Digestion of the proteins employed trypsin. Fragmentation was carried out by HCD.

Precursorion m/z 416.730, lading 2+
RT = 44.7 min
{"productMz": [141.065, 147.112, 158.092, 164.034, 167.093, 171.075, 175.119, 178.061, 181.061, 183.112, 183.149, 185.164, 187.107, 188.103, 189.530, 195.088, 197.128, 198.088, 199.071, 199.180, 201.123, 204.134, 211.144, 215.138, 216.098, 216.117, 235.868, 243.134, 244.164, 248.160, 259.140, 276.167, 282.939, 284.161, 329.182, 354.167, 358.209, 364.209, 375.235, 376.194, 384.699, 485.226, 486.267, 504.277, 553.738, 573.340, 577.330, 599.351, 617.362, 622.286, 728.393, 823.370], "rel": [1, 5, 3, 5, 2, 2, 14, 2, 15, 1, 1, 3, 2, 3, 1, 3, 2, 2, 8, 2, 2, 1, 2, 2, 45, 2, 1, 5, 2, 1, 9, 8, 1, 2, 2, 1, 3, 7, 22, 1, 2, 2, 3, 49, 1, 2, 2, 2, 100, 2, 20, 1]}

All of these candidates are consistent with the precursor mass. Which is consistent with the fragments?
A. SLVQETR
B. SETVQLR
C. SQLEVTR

C = SQLEVTR. Matched ions (b and y): 3 for A, 1 for B and 7 for C.

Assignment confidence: 99%
Fragment ions: 617.362 = y5; 504.277 = y4; 216.098 = b2; 375.235 = y3; 728.393 = y6-NH3; 175.119 = y1; 259.140 = y2-NH3; 199.071 = b2-NH3; 276.167 = y2; 364.209 = y6-H2O²⁺; 243.134 = internal LE; 486.267 = y4-H2O; 158.092 = y1-NH3; 358.209 = y3-NH3; 188.103 = a2; 329.182 = b3; 201.123 = internal VT; 198.088 = b2-H2O; 215.138 = internal LE-CO; 599.351 = y5-H2O; 183.112 = internal VT-H2O